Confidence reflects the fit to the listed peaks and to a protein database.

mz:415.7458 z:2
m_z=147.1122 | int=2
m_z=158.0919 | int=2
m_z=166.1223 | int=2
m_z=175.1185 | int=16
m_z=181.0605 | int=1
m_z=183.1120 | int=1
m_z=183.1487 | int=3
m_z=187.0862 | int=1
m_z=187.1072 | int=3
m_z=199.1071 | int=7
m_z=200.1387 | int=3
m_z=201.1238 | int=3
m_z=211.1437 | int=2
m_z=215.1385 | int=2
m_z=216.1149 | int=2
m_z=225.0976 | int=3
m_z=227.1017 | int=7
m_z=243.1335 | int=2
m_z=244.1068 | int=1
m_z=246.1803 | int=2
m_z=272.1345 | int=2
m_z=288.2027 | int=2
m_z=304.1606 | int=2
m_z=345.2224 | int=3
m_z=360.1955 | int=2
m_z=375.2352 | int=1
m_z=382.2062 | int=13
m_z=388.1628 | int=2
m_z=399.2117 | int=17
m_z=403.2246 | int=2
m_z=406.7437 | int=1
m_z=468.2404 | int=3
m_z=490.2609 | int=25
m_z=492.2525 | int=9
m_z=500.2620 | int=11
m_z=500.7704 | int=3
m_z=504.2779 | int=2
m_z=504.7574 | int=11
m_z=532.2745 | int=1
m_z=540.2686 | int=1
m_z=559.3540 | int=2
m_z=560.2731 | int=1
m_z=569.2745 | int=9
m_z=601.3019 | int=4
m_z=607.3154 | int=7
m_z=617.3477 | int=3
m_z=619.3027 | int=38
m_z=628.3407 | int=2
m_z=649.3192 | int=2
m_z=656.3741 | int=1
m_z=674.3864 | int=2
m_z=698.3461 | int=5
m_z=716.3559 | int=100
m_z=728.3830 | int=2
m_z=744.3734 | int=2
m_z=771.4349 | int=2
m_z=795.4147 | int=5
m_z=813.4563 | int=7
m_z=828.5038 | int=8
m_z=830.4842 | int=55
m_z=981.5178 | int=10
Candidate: RDALLSR
Match confidence: 0.40
Alternative assignments: RDTLGLR (prob. 0.10); RDTLGIR (prob. 0.10)
Measured neutral mass: 829.477 Da
What each peak is (best match):
158.0919  y1-NH3
175.1185  y1
272.1345  b2
375.2352  y3
406.7437  parent-H2O²⁺
559.3540  y5
656.3741  b6
674.3864  y6
830.4842  parent

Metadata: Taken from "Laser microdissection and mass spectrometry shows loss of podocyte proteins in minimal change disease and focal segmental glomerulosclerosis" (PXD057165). The specimen is from Homo sapiens. Sample details: material: kidney glomeruli (laser-microdissected, FFPE biopsy); clinical group: membranous nephropathy. The peptides come from proteins digested with trypsin. Instrument for these spectra: Q Exactive.